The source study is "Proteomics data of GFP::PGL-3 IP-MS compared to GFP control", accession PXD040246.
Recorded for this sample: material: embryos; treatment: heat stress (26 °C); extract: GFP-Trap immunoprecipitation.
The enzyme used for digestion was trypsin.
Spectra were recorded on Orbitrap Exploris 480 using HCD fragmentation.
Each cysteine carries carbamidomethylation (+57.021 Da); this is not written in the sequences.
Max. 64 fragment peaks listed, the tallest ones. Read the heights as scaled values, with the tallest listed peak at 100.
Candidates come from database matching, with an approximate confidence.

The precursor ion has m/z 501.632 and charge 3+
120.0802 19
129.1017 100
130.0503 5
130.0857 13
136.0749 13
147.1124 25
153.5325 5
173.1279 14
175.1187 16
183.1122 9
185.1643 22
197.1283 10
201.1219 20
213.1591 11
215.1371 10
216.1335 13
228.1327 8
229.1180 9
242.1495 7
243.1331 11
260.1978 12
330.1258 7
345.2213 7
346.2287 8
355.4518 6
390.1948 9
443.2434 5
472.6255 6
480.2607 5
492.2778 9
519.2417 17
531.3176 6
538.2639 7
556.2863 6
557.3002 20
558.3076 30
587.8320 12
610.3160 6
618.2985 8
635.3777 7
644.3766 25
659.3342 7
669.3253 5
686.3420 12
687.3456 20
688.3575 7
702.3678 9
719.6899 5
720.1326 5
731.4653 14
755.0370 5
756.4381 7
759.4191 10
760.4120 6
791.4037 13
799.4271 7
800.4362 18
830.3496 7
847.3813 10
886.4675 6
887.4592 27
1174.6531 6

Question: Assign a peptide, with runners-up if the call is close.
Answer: SKLNTDITKLELK (near certain, 99%)

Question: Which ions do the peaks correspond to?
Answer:
147.1124 y1
260.1978 y2
731.4653 y6
1174.6531 y10
587.8320 y10^2+
644.3766 y11^2+
216.1335 b2
659.3342 b6
129.1017 y1-18
130.0857 y1-17
635.3777 y11-18^2+
492.2778 b9-18^2+

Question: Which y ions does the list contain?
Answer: y1, y2, y6, y10 and y11.

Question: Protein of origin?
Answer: Ubiquitin carboxyl-terminal hydrolase ubh-4 (ubh-4, Q09444), residues 306 to 318.